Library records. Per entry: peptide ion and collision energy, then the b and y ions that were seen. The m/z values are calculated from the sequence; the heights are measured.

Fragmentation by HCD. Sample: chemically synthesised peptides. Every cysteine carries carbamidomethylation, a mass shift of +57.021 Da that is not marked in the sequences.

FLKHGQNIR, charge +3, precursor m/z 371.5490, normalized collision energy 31
(175.119, 140)[y1] (261.160, 20)[b2] (288.203, 50)[y2] (362.696, 999)[y6^2+] (402.246, 130)[y3]
(413.222, 20)[b7^2+] (426.744, 170)[y7^2+] (483.286, 120)[y8^2+] (530.305, 100)[y4] (587.326, 749)[y5]
(724.385, 470)[y6] (852.480, 10)[y7]

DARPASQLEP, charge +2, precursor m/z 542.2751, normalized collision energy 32
(116.071, 999)[y1] (187.071, 30)[b2] (245.113, 20)[y2] (256.135, 20)[b5^2+] (299.651, 20)[b6^2+]
(343.172, 70)[b3] (363.680, 70)[b7^2+] (420.222, 70)[b8^2+] (484.743, 30)[b9^2+] (511.262, 60)[b5]
(598.294, 50)[b6] (726.353, 490)[b7] (839.437, 280)[b8] (968.480, 589)[b9]

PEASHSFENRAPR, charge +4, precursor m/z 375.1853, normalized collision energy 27
(175.119, 30)[y1] (227.103, 60)[b2] (261.619, 110)[b5^2+] (272.172, 50)[y2] (298.140, 30)[b3]
(305.135, 40)[b6^2+] (307.180, 300)[y5^2+] (343.209, 50)[y3] (371.701, 90)[y6^2+] (371.856, 210)[y9^3+]
(385.172, 30)[b4] (400.867, 140)[y10^3+] (424.546, 170)[y11^3+] (443.190, 20)[b8^2+] (445.236, 310)[y7^2+]
(467.560, 150)[y12^3+] (488.752, 999)[y8^2+] (522.231, 20)[b5] (557.281, 140)[y9^2+] (600.797, 190)[y10^2+]
(636.316, 30)[y11^2+]

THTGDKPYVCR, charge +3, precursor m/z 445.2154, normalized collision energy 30
(175.119, 180)[y1] (239.114, 659)[b2] (335.150, 120)[y2] (340.162, 50)[b3] (347.671, 440)[y5^2+]
(369.182, 20)[b7^2+] (397.183, 20)[b4] (411.718, 90)[y6^2+] (434.218, 340)[y3] (497.742, 130)[y8^2+]
(512.210, 80)[b5] (548.266, 549)[y9^2+] (580.264, 20)[b10^2+] (597.281, 420)[y4] (616.796, 20)[y10^2+]
(640.305, 60)[b6] (694.334, 999)[y5] (822.429, 50)[y6]

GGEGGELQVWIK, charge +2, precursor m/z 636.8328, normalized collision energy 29
(115.050, 390)[b2] (147.113, 589)[y1] (244.093, 500)[b3] (260.197, 480)[y2] (301.114, 210)[b4]
(358.136, 60)[b5] (393.747, 30)[y6^2+] (446.276, 929)[y3] (487.178, 120)[b6] (515.290, 20)[y9^2+]
(545.345, 549)[y4] (579.811, 30)[y10^2+] (600.262, 100)[b7] (608.322, 20)[y11^2+] (673.403, 539)[y5]
(728.321, 70)[b8] (786.487, 759)[y6] (827.389, 110)[b9] (915.530, 260)[y7] (972.551, 470)[y8]
(1013.469, 70)[b10] (1029.573, 999)[y9] (1126.553, 50)[b11] (1158.615, 30)[y10]

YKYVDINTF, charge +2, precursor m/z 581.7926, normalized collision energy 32
(166.086, 999)[y1] (267.134, 649)[y2] (292.166, 360)[b2] (381.177, 90)[y3] (455.229, 250)[b3]
(554.297, 200)[b4] (669.324, 420)[b5] (782.408, 290)[b6] (896.451, 320)[b7] (997.499, 90)[b8]

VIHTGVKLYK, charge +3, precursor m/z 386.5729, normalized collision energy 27
(147.113, 160)[y1] (213.160, 80)[b2] (276.181, 20)[y4^2+] (310.176, 180)[y2] (350.219, 60)[b3]
(354.226, 40)[y6^2+] (404.750, 90)[y7^2+] (423.260, 120)[y3] (451.266, 30)[b4] (473.279, 999)[y8^2+]
(506.303, 10)[b9^2+] (508.288, 50)[b5] (529.821, 260)[y9^2+] (551.355, 50)[y4] (607.356, 30)[b6]
(650.424, 10)[y5] (707.445, 100)[y6] (808.493, 210)[y7]

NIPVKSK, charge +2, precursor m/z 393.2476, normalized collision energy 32
(147.113, 20)[y1] (228.134, 110)[b2] (234.145, 130)[y2] (279.684, 170)[y5^2+] (362.240, 300)[y3]
(461.308, 100)[y4] (558.361, 999)[y5]

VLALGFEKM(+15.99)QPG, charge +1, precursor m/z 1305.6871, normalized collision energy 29
(213.160, 30)[b2] (284.197, 110)[b3] (397.281, 30)[b4] (448.186, 30)[y4] (454.302, 60)[b5]
(576.281, 310)[y5] (601.371, 160)[b6] (705.324, 110)[y6] (730.413, 220)[b7] (852.392, 50)[y7]
(858.508, 240)[b8] (909.413, 140)[y8] (1005.544, 400)[b9] (1093.535, 110)[y10] (1133.602, 999)[b10]
(1230.655, 20)[b11]

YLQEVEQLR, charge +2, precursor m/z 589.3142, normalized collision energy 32
(175.119, 110)[y1] (277.155, 200)[b2] (288.203, 50)[y2] (405.213, 70)[b3] (416.262, 160)[y3]
(451.241, 60)[y7^2+] (534.256, 60)[b4] (545.304, 340)[y4] (644.373, 410)[y5] (773.415, 749)[y6]
(901.474, 999)[y7] (1014.558, 90)[y8]

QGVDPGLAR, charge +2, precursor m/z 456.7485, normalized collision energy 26
(175.119, 110)[y1] (186.087, 70)[b2] (246.156, 90)[y2] (257.161, 400)[y5^2+] (285.156, 90)[b3]
(314.674, 110)[y6^2+] (359.240, 20)[y3] (364.208, 100)[y7^2+] (400.183, 120)[b4] (416.262, 90)[y4]
(513.314, 999)[y5] (628.341, 310)[y6] (727.410, 70)[y7] (784.431, 70)[y8]